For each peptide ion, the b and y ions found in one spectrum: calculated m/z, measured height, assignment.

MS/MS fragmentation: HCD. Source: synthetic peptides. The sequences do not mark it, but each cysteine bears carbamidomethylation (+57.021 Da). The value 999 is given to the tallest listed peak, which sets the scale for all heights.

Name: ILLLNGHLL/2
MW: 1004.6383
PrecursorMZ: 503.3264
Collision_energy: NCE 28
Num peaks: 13
132.102 90 y1
227.175 769 b2
245.186 100 y2
340.259 210 b3
382.245 80 y3
390.242 50 y7++
439.266 70 y4
446.784 40 y8++
553.309 330 y5
666.393 460 y6
761.467 130 b7
779.477 999 y7
892.561 210 y8

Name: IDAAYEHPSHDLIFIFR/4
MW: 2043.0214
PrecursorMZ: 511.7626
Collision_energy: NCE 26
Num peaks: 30
175.119 20 y1
229.118 240 b2
291.674 60 y4++
300.155 30 b3
322.187 70 y2
348.216 20 y5++
412.848 50 b11+++
435.271 140 y3
450.542 90 b12+++
488.237 10 b13+++
530.801 30 y8++
558.619 120 y13+++
561.254 150 b10++
574.317 10 y9++
582.340 549 y4
605.977 649 y15+++
618.768 370 b11++
622.843 190 y10++
644.320 999 y16+++
675.310 260 b12++
691.372 110 y11++
695.424 230 y5
731.852 50 b13++
755.894 100 y12++
805.386 10 b14++
808.508 60 y6
837.425 250 y13++
872.944 200 y14++
923.535 40 y7
1244.679 30 y10

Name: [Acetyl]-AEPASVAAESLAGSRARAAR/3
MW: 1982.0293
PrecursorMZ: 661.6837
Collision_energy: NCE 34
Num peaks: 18
114.055 274 b1
175.119 123 y1
243.098 205 b2
317.193 27 y3
340.150 151 b3
411.187 55 b4
422.747 27 y8++
458.265 27 y9++
514.807 14 y10++
558.323 192 y11++
622.845 137 y12++
658.363 383 y13++
693.882 849 y14++
743.416 383 y15++
786.932 862 y16++
822.450 602 y17++
870.977 999 y18++
935.498 41 y19++